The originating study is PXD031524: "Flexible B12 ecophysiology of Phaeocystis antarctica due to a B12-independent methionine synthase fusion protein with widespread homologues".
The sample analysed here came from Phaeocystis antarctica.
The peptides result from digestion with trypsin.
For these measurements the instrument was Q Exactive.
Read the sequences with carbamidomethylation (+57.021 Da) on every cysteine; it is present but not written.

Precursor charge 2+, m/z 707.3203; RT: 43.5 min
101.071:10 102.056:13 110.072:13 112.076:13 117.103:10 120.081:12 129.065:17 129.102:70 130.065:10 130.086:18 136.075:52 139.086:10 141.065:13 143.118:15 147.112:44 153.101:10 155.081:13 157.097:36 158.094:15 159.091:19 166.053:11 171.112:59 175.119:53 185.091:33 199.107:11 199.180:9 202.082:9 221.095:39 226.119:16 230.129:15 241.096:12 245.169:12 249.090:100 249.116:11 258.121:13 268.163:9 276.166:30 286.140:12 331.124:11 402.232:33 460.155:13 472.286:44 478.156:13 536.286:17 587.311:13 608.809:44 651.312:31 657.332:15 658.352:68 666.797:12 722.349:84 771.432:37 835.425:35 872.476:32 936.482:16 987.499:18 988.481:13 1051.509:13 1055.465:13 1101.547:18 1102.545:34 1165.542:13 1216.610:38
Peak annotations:
y1 +R	175.12
y2 +T	276.17
y4 +M[Oxidation]L	536.29
y5 +D	651.31
y6 +A	722.35
y7 +I	835.43
y8 +T	936.48
y9 +D	1051.51
y10 +N	1165.54
b2 +M[Oxidation]T	249.09
b4 +ND	478.16
y1-NH3	158.09
y4-CH4SO	472.29
y5-CH4SO	587.31
y6-CH4SO	658.35
y7-CH4SO	771.43
y8-CH4SO	872.48
y10-CH4SO	1101.55
b2-CH4SO	185.09
a2	221.10
int. TND	331.12
Plausible peptides: {"M[Oxidation]TNDTIADM[Oxidation]LTR": 0.99}
Calculated mass: 1412.6276 Da
Precursor mass error: -1.1 ppm
Intensity explained: 46%
Bonds covered: 9 of 11
Protein's organism: Phaeocystis antarctica
Neutral mass: 1412.626 Da
Residues the ladder does not order: M1-T2, M9-L10